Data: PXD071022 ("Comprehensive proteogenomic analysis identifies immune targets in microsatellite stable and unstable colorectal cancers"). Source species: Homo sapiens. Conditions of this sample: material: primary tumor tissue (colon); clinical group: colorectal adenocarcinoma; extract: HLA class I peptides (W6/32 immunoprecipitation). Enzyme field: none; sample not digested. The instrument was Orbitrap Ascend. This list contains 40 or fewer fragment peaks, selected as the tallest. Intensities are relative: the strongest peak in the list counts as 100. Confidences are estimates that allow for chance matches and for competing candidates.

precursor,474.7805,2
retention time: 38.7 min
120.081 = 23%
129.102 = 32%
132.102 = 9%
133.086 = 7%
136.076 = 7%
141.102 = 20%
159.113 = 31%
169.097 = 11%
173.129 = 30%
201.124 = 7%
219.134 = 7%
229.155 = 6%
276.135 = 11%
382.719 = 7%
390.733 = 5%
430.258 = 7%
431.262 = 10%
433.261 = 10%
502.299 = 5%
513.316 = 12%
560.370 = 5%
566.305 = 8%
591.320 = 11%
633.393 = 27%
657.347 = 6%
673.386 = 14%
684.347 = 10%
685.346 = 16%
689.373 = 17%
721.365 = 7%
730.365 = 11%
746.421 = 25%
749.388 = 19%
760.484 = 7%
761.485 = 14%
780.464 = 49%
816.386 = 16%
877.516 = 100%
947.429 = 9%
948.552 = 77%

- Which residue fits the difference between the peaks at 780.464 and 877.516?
  The difference is 97.052, which corresponds to proline (P), residue mass 97.053.

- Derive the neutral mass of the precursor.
  By the relation M = (m/z − 1.00728) × 2, M is 947.546 Da.

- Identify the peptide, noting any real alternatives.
  * APFSSKAKL	99%

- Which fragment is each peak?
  {"877.516": "y8", "948.552": "parent", "780.464": "y7", "633.393": "y6", "120.081": "immonium F", "141.102": "a2", "169.097": "b2", "132.102": "y1", "430.258": "y8-H2O++", "390.733": "y7++"}